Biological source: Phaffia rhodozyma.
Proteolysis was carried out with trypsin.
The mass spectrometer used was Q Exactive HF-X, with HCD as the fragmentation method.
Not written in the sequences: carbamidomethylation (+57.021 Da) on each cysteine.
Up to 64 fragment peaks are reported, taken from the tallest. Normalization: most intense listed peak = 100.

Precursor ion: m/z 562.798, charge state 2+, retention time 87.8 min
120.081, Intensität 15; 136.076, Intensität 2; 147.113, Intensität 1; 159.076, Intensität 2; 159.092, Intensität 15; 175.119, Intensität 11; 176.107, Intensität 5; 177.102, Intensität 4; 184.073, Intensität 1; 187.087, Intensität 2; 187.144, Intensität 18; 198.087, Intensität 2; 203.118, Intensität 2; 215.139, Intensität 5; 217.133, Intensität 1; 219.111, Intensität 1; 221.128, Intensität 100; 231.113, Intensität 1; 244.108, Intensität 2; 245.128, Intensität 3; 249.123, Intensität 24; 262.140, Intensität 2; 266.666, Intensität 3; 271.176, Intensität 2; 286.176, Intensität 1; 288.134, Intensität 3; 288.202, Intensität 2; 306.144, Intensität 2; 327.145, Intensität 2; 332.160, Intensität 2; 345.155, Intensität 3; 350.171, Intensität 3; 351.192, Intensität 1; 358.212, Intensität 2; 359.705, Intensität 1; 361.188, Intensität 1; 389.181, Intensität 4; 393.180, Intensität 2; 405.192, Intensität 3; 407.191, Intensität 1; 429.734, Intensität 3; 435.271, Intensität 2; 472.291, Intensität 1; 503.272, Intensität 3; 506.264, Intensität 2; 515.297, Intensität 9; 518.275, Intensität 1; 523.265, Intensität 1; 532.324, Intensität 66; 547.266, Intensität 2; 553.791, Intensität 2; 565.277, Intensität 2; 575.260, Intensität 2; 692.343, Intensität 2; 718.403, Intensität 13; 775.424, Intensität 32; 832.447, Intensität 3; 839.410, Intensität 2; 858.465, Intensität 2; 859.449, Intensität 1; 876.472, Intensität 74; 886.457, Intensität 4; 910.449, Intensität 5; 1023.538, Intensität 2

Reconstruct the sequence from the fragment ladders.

Neutral precursor mass: 1123.581 Da, from m/z 562.798 at charge 2+.

y fragments, read from the C-terminus, starting with one water and one proton (19.018):
y1 175.119: +156.101 = R
y2 288.202: +113.083 = L/I
y3 435.271: +147.069 = F
y4 532.324: +97.053 = P
y5 718.403: +186.079 = W
y6 775.424: +57.021 = G
y7 876.472: +101.048 = T
y8 1023.538: +147.066 = F
Subtract the last y ion from the whole peptide (MH+): 101.05 = T

b series, read from the N-terminus, starting from a proton (1.007):
b2 249.123: +248.116 = possibly F + T
b3 350.171: +101.048 = T
b4 407.191: +57.020 = G

Matched peptide: TFTGWPFLR. Calculated mass: 1123.581 Da. Telling L from I takes more than these masses.

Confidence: 99%
Peak identities:
221.128: a2
876.472: y7
532.324: y4
775.424: y6
249.123: b2
159.092: immonium W
120.081: immonium F
718.403: y5
175.119: y1
515.297: y4-NH3
389.181: b4-H2O
245.128: PF internal
345.155: TGW internal
266.666: y4 2+
429.734: y7-H2O 2+
503.272: y8-H2O 2+
350.171: b3
288.134: FTG-H2O internal
435.271: y3
858.465: y7-H2O
327.145: TGW-H2O internal
553.791: p-H2O 2+
358.212: PFL internal
288.202: y2
271.176: y2-NH3
306.144: FTG internal
1023.538: y8
244.108: GW internal
575.260: b5-H2O
159.076: TG internal
332.160: b3-H2O
217.133: PF-CO internal
859.449: y7-NH3
407.191: b4
351.192: y5-NH3 2+
231.113: b2-H2O
359.705: y5 2+